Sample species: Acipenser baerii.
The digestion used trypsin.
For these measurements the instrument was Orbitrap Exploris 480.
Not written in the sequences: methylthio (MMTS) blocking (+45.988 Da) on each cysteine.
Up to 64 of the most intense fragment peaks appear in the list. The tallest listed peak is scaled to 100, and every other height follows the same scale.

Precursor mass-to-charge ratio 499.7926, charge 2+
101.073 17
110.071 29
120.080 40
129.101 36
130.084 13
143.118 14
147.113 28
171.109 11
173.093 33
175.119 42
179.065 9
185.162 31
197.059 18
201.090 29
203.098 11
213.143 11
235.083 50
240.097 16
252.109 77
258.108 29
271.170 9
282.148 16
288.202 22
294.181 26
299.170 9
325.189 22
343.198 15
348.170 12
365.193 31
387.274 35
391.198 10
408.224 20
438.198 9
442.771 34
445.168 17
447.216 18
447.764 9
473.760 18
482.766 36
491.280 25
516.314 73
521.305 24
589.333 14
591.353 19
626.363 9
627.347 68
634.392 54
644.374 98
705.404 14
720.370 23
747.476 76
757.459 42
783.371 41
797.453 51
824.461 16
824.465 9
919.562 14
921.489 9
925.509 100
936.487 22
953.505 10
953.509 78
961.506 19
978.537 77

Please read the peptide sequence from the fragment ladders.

The precursor ion at m/z 499.7926 carries charge 2+, so its neutral mass is 997.571 Da.

y ladder, read from the C-terminal end, beginning with water plus a proton (19.018):
y1 147.113: +128.095 = K
y2 294.181: +147.068 = F
y3 408.224: +114.043 = N
y4 521.305: +113.081 = L/I
y5 634.392: +113.087 = L/I
y6 747.476: +113.084 = L/I
Gap between the last y ion and the whole peptide (MH+): 251.10 = a mass that would fit H + N

Reading the b ions from the N-terminus, with a proton (1.007) as the start:
b2 252.109: +251.102 = a mass that would fit H + N
b3 365.193: +113.084 = L/I
b ion 705.404: +340.211 = unidentified residues
MH+ - H2O - last b ion: 275.16 = a mass that would fit F + K

Together the steps give <251.102>LLLNFK, with each open stretch written as its mass. Any L could be I.

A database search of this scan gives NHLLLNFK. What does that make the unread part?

251.102 = NH (calculated 251.102)
Peptide mass: 997.571 Da (calculated).

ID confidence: 0.99
Explained peaks:
147.11	y1 +K
294.18	y2 +F
408.22	y3 +N
521.31	y4 +L
634.39	y5 +L
747.48	y6 +L
442.77	y7^2 +H
252.11	b2 +NH
365.19	b3 +L
705.40	b6 +LLN
129.10	y1-H2O
391.20	y3-NH3
235.08	b2-NH3
348.17	b3-NH3
491.28	prec-NH3^2
110.07	H immonium
120.08	F immonium